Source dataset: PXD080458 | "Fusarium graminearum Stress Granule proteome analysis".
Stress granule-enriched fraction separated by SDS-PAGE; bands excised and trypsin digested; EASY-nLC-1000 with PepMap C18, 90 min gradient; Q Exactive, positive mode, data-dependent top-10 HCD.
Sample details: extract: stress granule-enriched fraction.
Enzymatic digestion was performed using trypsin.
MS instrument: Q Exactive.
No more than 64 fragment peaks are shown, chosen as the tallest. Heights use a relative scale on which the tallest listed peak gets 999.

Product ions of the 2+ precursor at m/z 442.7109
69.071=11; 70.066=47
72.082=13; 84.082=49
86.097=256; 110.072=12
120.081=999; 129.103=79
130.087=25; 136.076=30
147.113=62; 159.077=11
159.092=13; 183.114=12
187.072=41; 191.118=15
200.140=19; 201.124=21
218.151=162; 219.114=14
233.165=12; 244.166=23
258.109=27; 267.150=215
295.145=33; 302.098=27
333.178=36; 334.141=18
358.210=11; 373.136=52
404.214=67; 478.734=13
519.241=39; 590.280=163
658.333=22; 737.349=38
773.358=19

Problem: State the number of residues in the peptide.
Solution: It has 8 residues.

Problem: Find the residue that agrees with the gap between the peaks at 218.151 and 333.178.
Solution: Peak-to-peak difference 115.027; matches aspartate (D), residue mass 115.027.

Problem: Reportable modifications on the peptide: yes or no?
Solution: No modifications to list.

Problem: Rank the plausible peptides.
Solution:
1) FFADADAK | very high, 99%

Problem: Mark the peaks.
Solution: 147.11 (y1); 218.15 (y2); 333.18 (y3); 404.21 (y4); 519.24 (y5); 590.28 (y6); 737.35 (y7); 295.15 (b2); 129.10 (y1-H2O); 130.09 (y1-NH3); 200.14 (y2-H2O); 201.12 (y2-NH3); 267.15 (a2); 159.08 (int. AD-CO); 187.07 (int. AD); 191.12 (int. FA-CO); 219.11 (int. FA); 258.11 (int. ADA); 302.10 (int. DAD); 334.14 (int. FAD); 373.14 (int. ADAD); 84.08 (imm K-NH3); 120.08 (imm F)

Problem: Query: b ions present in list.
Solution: b2.

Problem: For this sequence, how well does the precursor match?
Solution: m/z calculated: 442.7111. Resulting error: -0.4 ppm.

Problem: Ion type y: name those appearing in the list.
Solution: y1, y2, y3, y4, y5, y6 and y7.

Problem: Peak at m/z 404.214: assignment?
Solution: It is y4 at m/z 404.214: the last 4 residues (ADAK), charge 1+.